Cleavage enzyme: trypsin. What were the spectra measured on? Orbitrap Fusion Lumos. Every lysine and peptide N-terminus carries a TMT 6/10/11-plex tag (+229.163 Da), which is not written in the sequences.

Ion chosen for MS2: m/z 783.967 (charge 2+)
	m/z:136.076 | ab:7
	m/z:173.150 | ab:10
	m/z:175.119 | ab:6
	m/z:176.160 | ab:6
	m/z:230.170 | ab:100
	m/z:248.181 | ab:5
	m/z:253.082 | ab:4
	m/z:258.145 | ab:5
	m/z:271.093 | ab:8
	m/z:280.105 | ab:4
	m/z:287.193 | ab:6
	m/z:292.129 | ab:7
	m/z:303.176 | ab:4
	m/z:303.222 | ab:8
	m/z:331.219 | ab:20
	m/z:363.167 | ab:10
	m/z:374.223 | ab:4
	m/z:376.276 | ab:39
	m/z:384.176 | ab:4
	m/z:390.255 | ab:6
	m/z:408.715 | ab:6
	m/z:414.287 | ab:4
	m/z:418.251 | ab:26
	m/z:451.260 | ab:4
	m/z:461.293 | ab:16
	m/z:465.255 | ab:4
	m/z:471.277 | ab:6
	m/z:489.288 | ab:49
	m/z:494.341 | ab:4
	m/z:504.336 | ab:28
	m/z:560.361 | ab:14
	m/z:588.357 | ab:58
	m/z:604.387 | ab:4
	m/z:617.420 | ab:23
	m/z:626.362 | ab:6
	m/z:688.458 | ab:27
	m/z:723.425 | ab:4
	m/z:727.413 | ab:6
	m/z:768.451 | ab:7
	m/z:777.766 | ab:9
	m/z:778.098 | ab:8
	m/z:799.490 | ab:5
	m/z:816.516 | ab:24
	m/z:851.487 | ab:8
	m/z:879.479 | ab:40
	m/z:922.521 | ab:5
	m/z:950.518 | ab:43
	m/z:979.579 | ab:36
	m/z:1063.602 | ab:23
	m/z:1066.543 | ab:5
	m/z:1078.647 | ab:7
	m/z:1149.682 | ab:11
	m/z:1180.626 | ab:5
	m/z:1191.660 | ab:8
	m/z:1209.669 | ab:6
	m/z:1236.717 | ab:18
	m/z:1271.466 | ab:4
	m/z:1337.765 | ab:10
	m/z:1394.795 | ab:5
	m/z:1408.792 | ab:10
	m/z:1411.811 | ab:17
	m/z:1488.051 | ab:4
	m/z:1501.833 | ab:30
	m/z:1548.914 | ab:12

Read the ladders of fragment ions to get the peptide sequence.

The precursor at m/z 783.967 with charge 2+ has a neutral mass of 1565.919 Da.

Starting from water plus a proton (19.018), the y series reads from the C-terminus:
y1 376.276: +357.258 = K(+229.16)
y2 504.336: +128.060 = Q
y3 617.420: +113.084 = L/I
y4 688.458: +71.038 = A
y5 816.516: +128.058 = Q
y6 979.579: +163.063 = Y
y7 1078.647: +99.068 = V
y8 1149.682: +71.035 = A
y9 1236.717: +87.035 = S
Last y ion to whole peptide (MH+): 330.21 = T with the terminal +229.16

b ladder, read from the N-terminal end, beginning with a proton (1.007):
b1 331.219: +330.212 = T with the terminal +229.16
b2 418.251: +87.032 = S
b3 489.288: +71.037 = A
b4 588.357: +99.069 = V
b6 879.479: +291.122 = maybe Q + Y; order not shown
b7 950.518: +71.039 = A
b8 1063.602: +113.084 = L/I
b9 1191.660: +128.058 = Q
Interval from the last b ion to the full peptide (MH+ less H2O): 357.26 = K(+229.16)

Match = TSAVYQALQK, mass (calc.) = 1565.918 Da. Telling L from I takes more than these masses.

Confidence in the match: 0.99
Peak identities:
ion	m/z
imm(Y)	136.076
tag ion	230.170
SAV internal	258.145
YQ internal	292.129
a(1)	303.222
b(1)	331.219
YQA internal	363.167
y(1)	376.276
a(2)	390.255
b(2)	418.251
a(3)	461.293
b(3)-H2O	471.277
b(3)	489.288
y(2)	504.336
a(4)	560.361
b(4)	588.357
y(3)	617.420
y(4)	688.458
y(5)-NH3	799.490
y(5)	816.516
a(6)	851.487
b(6)	879.479
a(7)	922.521
b(7)	950.518
y(6)	979.579
b(8)	1063.602
y(7)	1078.647
y(8)	1149.682
b(9)	1191.660
y(9)	1236.717